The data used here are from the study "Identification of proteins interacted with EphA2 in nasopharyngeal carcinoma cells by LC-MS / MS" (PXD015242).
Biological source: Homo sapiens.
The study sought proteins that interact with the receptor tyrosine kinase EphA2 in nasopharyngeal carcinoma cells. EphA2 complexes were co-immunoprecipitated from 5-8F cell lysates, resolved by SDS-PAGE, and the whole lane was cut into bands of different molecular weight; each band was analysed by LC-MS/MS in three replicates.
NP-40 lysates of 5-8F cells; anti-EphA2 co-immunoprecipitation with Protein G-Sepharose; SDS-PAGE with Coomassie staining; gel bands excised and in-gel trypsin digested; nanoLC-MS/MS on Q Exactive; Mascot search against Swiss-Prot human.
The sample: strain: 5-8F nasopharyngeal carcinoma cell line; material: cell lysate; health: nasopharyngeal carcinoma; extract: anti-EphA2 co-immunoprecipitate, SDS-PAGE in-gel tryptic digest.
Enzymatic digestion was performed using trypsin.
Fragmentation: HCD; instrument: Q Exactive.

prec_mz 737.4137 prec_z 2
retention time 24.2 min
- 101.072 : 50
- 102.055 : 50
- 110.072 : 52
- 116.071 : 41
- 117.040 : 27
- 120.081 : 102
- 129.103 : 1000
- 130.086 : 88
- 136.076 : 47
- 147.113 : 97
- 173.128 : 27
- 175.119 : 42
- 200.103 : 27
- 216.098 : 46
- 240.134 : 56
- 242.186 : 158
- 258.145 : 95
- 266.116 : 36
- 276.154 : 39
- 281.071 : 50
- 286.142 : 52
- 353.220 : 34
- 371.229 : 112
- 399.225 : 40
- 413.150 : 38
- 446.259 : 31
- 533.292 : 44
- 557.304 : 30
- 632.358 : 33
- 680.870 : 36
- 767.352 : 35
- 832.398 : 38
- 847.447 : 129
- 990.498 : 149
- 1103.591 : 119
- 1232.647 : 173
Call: LKELE[Methyl]SQVSGLEK
P(correct): 90%
Next best: none
Chemical formula: C64H112N16O23; Monoisotopic mass: 1472.8086 Da; Intensity explained: 77%; Bonds covered: 10 of 12; From protein: Ribosome-binding protein 1 (RRBP1, Q9P2E9); Protein positions: 989-1001; Residues whose order the peaks leave open: S6-Q7, G10-L11
Assigned peaks: 101.072 -> imm. Q, 102.055 -> imm. E, 129.103 -> y1-H2O+, 130.086 -> y1-NH3+, 147.113 -> y1+, 216.098 -> SQ internal, 242.186 -> b2+, 258.145 -> y2-H2O+, 276.154 -> y2+, 353.220 -> b3-H2O+, 371.229 -> b3+, 446.259 -> y4+, 533.292 -> y5+, 632.358 -> y6+, 680.870 -> y12++, 847.447 -> y8+, 990.498 -> y9+, 1103.591 -> y10+, 1232.647 -> y11+